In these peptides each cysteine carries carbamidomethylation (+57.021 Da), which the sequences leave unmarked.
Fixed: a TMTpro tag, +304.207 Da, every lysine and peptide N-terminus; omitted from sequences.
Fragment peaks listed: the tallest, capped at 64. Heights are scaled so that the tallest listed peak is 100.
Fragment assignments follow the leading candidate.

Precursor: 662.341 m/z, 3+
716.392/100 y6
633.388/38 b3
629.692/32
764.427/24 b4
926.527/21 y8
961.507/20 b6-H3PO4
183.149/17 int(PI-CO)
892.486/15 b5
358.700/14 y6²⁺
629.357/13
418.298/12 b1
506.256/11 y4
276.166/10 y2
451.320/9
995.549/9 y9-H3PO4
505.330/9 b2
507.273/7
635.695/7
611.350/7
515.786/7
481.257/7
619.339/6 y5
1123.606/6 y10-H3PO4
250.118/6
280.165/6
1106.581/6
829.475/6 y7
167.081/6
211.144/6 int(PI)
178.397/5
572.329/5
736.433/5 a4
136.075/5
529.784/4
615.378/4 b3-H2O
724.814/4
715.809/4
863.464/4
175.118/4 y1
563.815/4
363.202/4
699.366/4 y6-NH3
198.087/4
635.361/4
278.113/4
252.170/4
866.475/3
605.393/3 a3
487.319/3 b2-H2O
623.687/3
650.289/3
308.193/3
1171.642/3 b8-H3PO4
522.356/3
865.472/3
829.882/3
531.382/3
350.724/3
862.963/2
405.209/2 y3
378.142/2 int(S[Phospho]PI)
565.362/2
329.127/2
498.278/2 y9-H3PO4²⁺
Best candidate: LSQMQS[Phospho]PIPLTETR
How sure: 0.99
Modifications: phosphorylation on S6
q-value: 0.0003
Organism: Homo sapiens
Precursor neutral mass: 1984.001 Da
Residues whose order the peaks leave open: none

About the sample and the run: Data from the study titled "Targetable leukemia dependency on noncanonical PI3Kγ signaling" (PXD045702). Species: Homo sapiens. Sample details: extract: phosphopeptide enrichment (Fe-NTA). The protein sample was treated with trypsin for digestion. Spectra were recorded on Orbitrap Fusion Lumos using HCD fragmentation.